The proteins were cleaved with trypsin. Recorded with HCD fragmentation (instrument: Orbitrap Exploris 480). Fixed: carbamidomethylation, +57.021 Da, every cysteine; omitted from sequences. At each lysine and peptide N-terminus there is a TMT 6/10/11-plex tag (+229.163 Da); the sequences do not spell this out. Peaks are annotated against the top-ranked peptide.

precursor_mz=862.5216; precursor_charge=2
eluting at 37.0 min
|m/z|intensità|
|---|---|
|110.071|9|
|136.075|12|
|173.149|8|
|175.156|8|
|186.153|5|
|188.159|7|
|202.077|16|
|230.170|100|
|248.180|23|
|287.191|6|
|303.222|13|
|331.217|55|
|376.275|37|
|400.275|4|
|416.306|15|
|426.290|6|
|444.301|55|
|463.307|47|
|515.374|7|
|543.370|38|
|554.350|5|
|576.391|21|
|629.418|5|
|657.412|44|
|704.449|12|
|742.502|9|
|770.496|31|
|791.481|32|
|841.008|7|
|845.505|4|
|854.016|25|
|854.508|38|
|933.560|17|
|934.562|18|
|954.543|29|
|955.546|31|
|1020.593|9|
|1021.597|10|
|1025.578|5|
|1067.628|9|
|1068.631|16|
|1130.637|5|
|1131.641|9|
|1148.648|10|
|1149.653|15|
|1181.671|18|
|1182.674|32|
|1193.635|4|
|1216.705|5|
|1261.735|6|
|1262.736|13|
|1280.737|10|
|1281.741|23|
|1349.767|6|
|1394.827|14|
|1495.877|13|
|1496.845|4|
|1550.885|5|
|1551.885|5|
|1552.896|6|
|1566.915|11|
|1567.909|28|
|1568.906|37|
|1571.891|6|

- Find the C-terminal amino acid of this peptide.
  K, lysine.

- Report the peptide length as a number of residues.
  11 amino acid residues.

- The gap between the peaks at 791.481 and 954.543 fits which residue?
  A difference of 163.062 is observed; it matches tyrosine (Y), residue mass 163.063.

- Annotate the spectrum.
  376.28 (y1), 463.31 (y2), 576.39 (y3), 704.45 (y4), 791.48 (y5), 954.54 (y6), 1067.63 (y7), 1181.67 (y8), 1280.74 (y9), 331.22 (b1), 444.30 (b2), 543.37 (b3), 657.41 (b4), 770.50 (b5), 933.56 (b6), 1020.59 (b7), 1148.65 (b8), 1261.74 (b9), 1262.74 (y9-H2O), 426.29 (b2-H2O), 1130.64 (b8-H2O), 303.22 (a1), 416.31 (a2), 515.37 (a3), 629.42 (a4), 742.50 (a5), 136.08 (Y immonium), 230.17 (whole tag), 934.56 (b6 iso1), 955.55 (y6 iso1), 1021.60 (b7 iso1)

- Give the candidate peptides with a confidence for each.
  * TIVNLYSQISK (confidence 0.99)